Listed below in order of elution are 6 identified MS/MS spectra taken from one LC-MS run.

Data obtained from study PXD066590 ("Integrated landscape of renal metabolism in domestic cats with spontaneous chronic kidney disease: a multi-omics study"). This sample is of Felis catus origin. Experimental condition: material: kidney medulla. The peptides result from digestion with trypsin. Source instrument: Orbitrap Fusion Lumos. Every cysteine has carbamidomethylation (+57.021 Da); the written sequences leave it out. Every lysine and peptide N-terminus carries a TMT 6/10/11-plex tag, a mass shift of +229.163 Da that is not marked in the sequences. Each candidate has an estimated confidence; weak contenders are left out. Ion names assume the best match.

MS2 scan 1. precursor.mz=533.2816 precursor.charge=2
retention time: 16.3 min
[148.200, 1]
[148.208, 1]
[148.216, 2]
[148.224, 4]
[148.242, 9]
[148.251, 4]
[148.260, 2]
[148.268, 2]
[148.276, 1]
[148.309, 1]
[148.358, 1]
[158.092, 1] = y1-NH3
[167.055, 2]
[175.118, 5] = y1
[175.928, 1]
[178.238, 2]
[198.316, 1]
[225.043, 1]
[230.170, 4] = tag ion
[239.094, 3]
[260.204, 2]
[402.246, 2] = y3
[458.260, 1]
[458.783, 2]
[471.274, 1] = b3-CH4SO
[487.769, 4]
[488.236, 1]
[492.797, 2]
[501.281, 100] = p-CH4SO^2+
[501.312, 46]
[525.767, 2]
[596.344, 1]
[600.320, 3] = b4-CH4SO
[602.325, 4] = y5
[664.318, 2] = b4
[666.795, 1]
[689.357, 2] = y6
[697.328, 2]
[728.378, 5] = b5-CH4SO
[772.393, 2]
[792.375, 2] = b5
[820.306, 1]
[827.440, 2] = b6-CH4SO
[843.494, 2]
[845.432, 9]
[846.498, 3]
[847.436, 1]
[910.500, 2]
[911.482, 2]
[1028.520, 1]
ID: M(+15.99)SAEQVR
Confidence: strong
Protein match: Secreted phosphoprotein 24 (SPP2, A0ABI8A913)

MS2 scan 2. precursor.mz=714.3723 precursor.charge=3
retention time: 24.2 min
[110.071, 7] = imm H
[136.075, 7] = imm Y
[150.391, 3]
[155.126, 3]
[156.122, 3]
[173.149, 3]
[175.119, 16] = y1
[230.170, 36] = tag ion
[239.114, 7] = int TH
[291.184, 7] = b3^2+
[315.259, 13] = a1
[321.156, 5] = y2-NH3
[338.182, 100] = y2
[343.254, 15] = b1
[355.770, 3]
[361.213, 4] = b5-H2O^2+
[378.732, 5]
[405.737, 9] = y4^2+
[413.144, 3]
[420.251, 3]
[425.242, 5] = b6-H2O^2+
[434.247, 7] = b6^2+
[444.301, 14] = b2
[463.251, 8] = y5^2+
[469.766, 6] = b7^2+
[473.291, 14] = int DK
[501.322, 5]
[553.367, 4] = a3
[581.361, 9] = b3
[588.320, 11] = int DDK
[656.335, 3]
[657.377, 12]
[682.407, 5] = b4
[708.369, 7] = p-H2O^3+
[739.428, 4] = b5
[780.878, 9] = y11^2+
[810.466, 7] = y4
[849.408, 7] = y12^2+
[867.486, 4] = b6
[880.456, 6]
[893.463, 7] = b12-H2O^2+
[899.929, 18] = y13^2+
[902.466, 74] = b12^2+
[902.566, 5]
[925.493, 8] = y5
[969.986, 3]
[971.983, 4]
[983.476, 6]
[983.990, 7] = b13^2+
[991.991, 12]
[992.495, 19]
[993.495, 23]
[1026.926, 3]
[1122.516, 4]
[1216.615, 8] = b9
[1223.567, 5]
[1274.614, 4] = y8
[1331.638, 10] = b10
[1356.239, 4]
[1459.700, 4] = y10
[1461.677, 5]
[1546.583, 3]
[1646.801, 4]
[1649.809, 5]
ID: ITHTGQAYDDKDYR
Confidence: very strong
Protein match: NADH dehydrogenase [ubiquinone] iron-sulfur protein 6, mitochondrial (NDUFS6, A0ABI7VNU6)

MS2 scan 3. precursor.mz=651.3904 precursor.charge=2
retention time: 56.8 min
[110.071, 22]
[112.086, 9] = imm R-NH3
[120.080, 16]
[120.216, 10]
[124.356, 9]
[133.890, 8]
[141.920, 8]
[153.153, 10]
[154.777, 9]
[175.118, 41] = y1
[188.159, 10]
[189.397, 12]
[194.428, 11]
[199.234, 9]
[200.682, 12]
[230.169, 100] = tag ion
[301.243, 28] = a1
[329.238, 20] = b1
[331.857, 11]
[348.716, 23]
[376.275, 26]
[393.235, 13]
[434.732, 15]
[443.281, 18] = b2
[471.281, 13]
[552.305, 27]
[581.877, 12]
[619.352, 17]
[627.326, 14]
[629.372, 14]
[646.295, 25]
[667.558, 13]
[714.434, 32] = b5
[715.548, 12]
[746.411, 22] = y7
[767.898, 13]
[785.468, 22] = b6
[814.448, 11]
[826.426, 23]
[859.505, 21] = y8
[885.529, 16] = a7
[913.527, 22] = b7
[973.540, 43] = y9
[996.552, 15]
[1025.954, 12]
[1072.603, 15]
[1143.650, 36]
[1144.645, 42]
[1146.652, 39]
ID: VNLSAAQTLR
Confidence: very strong
Protein match: Programmed cell death protein 10 dimerisation domain-containing protein (PDCD10, A0ABI7WU57)

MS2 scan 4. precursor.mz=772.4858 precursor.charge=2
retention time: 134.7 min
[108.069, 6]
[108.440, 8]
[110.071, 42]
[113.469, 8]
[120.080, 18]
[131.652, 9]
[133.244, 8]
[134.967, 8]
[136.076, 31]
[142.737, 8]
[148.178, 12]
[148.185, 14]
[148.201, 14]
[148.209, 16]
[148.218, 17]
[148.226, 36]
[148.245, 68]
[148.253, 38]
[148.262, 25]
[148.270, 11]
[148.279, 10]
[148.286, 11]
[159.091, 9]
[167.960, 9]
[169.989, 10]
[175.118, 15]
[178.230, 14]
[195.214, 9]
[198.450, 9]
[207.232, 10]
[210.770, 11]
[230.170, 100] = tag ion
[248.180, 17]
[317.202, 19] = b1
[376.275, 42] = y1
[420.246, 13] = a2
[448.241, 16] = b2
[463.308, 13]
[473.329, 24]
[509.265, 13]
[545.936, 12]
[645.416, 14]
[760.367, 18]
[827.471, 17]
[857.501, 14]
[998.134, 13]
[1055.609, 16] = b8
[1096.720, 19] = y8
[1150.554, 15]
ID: SMPVLANIIK
Confidence: strong
Protein match: phenylalanine 4-monooxygenase (PAH, A0ABI7Y261)

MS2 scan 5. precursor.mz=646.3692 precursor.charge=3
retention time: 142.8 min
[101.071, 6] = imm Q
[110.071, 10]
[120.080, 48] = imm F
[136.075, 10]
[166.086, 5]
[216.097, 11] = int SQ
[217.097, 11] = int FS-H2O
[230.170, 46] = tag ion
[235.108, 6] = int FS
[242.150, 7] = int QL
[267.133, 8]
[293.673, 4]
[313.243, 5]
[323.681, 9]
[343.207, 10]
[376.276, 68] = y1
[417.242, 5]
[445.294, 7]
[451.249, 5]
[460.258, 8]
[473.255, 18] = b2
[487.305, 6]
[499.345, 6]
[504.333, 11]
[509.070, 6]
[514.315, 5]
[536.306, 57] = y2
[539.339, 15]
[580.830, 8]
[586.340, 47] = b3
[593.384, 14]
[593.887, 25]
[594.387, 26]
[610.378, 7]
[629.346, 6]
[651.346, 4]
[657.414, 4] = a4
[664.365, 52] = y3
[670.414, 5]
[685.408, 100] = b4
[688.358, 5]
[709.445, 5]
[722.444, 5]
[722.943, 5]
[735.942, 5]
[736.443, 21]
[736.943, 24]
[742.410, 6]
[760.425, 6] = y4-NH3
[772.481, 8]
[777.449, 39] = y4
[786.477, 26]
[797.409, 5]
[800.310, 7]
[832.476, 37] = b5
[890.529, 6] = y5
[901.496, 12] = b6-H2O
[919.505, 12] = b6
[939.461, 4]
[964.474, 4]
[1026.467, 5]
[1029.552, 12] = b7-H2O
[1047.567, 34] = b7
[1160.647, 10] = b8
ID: NELVFSQLLQCK
Confidence: very strong
Protein match: Ankyrin repeat and FYVE domain containing 1 (ANKFY1, A0ABI7XGR6)

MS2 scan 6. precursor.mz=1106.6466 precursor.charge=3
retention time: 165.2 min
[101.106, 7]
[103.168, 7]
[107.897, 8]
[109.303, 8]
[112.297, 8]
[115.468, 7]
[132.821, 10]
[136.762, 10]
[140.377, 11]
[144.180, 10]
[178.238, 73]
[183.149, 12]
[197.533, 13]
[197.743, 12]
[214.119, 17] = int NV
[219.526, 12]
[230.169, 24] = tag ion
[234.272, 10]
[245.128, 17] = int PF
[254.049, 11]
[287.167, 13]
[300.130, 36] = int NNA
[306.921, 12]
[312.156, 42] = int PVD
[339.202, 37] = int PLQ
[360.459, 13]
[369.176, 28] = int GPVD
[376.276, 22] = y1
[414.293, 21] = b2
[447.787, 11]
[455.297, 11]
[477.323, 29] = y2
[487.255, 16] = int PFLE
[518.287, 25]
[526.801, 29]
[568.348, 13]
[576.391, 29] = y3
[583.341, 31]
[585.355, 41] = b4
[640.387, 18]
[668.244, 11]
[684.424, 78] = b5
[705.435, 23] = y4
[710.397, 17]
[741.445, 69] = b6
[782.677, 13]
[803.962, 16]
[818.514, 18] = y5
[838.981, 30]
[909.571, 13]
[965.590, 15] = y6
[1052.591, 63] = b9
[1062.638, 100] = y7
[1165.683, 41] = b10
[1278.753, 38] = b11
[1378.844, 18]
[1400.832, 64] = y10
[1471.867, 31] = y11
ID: ALGNVGPVDLLVNNAAVAPLQPFLEVTK
Confidence: very strong